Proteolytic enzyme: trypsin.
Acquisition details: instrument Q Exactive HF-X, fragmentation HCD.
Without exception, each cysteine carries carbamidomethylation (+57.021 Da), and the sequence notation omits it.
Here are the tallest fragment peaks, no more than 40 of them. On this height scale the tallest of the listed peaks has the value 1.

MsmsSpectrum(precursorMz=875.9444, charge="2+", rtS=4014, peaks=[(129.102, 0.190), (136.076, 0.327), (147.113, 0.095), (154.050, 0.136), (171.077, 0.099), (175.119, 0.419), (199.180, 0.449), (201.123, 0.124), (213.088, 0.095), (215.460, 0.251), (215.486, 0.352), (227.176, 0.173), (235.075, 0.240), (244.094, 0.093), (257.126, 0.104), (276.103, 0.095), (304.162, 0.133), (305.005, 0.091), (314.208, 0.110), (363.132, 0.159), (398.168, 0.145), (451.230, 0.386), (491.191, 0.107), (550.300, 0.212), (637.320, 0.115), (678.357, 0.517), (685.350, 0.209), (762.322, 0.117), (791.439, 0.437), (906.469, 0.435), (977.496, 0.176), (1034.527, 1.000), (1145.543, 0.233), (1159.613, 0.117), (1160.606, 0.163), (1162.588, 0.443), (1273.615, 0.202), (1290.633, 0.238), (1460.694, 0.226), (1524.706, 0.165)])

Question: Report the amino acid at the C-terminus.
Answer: R, arginine.

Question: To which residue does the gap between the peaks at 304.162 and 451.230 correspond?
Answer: Observed difference: 147.068. Matching residue: phenylalanine (F). Residue mass: 147.068.

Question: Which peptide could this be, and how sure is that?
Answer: IISM(+15.99)QQGADIGAVFER (99%)

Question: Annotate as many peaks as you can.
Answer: 175.119: y1; 304.162: y2; 451.230: y3; 550.300: y4; 678.357: y6; 791.439: y7; 906.469: y8; 977.496: y9; 1034.527: y10; 1162.588: y11; 1290.633: y12; 1524.706: y14; 227.176: b2; 314.208: b3; 1273.615: y12-NH3; 199.180: a2; 201.123: int(IS); 235.075: int(SM(+15.99)); 244.094: int(GAD); 257.126: int(QQ); 276.103: int(M(+15.99)Q); 363.132: int(SM(+15.99)Q); 491.191: int(SM(+15.99)QQ)

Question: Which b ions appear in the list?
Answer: b2 and b3.

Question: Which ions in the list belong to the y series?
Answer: y1, y2, y3, y4, y6, y7, y8, y9, y10, y11, y12 and y14.